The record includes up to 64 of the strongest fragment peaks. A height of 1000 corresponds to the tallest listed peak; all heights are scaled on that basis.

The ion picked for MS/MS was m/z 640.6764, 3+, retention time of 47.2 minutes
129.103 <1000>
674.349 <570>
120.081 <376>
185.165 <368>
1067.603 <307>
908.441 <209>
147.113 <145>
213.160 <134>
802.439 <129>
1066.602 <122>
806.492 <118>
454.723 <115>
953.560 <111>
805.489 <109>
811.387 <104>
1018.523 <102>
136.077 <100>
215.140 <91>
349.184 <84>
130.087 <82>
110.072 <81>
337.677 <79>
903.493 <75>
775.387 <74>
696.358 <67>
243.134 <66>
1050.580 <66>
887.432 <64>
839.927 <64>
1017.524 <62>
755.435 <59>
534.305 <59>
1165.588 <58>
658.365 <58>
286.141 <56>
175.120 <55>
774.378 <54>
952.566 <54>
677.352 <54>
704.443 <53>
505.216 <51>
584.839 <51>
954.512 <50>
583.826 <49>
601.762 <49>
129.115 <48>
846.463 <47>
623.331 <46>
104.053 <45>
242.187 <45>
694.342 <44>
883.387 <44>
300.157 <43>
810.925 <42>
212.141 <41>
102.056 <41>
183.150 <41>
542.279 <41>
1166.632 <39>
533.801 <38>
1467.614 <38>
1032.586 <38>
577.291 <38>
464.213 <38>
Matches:
#1 KLEGIDVFDTKPLDSSR, 0.99
Modified residues: none; Precursor error: +3.8 ppm; Backbone bonds with an ion: 11 of 16; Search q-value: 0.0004; Source protein: Cytochrome c oxidase subunit 4, mitochondrial (COX4, P04037); Location: 74-90; Cleavage: one end was not made by the enzyme
Fragment matches: immonium E = 102.056, immonium F = 120.081, immonium R = 129.115, y1 = 175.120, b2 = 242.187, internal GID = 286.141, internal LEG = 300.157, y6^2 = 337.677, y3 = 349.184, y4 = 464.213, y5 = 577.291, y6 = 674.349, b7 = 755.435, y14^2 = 775.387, y7 = 802.439, y15^2 = 839.927, y8 = 903.493, b9 = 1017.524, y9 = 1018.523, y10 = 1165.588

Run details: Sample species: Saccharomyces cerevisiae. Conditions of this sample: material: mitochondria; genotype: fmp40 deletion; method: Orbitrap Exploris 480, DDA positive mode. Peptides were generated by digestion with trypsin. Fragment ions were generated by HCD.